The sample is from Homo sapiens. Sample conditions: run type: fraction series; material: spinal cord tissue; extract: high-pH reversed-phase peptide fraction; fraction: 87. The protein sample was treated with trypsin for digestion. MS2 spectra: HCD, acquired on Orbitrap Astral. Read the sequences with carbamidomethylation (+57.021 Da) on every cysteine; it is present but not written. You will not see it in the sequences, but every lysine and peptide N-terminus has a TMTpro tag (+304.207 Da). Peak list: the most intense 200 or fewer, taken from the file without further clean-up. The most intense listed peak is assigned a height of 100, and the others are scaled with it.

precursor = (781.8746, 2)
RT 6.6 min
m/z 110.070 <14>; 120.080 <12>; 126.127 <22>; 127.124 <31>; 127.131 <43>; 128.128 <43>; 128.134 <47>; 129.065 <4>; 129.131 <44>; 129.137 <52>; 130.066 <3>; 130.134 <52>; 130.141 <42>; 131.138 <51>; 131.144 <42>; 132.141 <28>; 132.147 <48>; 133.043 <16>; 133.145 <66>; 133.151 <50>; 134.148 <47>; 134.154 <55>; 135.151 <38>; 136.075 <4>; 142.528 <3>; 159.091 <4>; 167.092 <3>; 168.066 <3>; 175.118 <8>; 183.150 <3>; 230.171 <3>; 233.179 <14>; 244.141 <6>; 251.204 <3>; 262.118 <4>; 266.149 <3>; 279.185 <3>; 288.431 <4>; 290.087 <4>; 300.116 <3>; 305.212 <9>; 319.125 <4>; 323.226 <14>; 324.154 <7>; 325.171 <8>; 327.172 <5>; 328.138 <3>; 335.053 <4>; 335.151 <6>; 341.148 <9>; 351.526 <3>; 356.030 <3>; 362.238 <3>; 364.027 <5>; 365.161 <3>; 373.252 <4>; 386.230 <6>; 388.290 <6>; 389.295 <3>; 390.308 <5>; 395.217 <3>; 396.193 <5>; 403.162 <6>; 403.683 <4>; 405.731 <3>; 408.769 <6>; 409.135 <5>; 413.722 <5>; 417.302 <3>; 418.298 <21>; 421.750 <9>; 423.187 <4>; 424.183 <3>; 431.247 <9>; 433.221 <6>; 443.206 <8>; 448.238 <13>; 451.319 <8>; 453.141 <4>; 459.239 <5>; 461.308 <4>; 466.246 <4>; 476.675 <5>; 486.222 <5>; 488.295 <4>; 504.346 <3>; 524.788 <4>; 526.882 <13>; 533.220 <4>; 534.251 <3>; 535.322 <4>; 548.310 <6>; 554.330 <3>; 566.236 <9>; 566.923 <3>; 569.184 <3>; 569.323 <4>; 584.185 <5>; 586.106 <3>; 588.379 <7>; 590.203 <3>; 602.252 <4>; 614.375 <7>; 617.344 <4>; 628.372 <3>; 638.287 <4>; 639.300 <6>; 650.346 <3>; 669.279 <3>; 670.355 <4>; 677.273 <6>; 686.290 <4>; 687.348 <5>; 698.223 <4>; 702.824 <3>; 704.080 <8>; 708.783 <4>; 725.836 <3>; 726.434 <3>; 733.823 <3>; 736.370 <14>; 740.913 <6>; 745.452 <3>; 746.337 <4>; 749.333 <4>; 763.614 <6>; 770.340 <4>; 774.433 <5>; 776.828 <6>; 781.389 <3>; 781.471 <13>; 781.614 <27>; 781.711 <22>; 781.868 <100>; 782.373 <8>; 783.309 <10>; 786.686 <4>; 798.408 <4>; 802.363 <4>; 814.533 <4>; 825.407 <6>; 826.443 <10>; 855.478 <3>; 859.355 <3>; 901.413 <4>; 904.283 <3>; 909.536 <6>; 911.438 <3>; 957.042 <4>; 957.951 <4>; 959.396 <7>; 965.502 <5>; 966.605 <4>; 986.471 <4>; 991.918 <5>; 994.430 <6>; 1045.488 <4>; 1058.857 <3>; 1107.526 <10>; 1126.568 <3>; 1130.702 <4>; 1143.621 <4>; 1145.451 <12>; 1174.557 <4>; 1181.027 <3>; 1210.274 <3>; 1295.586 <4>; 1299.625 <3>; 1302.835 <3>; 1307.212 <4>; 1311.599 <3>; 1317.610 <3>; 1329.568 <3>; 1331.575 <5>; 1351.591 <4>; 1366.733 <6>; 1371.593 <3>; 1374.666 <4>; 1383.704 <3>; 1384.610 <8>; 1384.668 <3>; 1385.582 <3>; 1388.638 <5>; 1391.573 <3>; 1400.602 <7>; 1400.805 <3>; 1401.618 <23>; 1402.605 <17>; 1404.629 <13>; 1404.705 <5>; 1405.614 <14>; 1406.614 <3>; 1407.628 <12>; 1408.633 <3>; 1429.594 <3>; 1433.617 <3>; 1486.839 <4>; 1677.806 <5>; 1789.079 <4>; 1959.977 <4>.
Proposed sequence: INMYCELCR, 90%
Molecular formula: C59[13C]7H108N16[15N]2O19S3; Calculated monoisotopic mass: 1561.7376 Da; Cleavages seen: 6 of 8; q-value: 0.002; Source protein: E3 ubiquitin-protein ligase TRIM36 (TRIM36, Q9NQ86); Observed mass: 1561.735 Da; Order taken from the database: N2-Y4
Fragment annotation:
| m/z | ion |
|---|---|
| 175.118 | y1 |
| 335.151 | y2 |
| 448.238 | y3 |
| 1145.451 | y8 |
| 418.298 | b1 |
| 826.443 | b4 |
| 986.471 | b5 |
| 1388.638 | b8 |
| 1371.593 | b8-NH3 |
| 390.308 | a1 |
| 504.346 | a2 |
| 133.043 | immonium C(cam) |
| 136.075 | immonium Y |
| 305.212 | whole tag |
| 126.127 | tag reporter |
| 127.124 | tag reporter |
| 127.131 | tag reporter |
| 128.128 | tag reporter |
| 128.134 | tag reporter |
| 129.131 | tag reporter |
| 129.137 | tag reporter |
| 130.134 | tag reporter |
| 130.141 | tag reporter |
| 131.138 | tag reporter |
| 131.144 | tag reporter |
| 132.141 | tag reporter |
| 132.147 | tag reporter |
| 133.145 | tag reporter |
| 133.151 | tag reporter |
| 134.148 | tag reporter |
| 134.154 | tag reporter |
| 135.151 | tag reporter |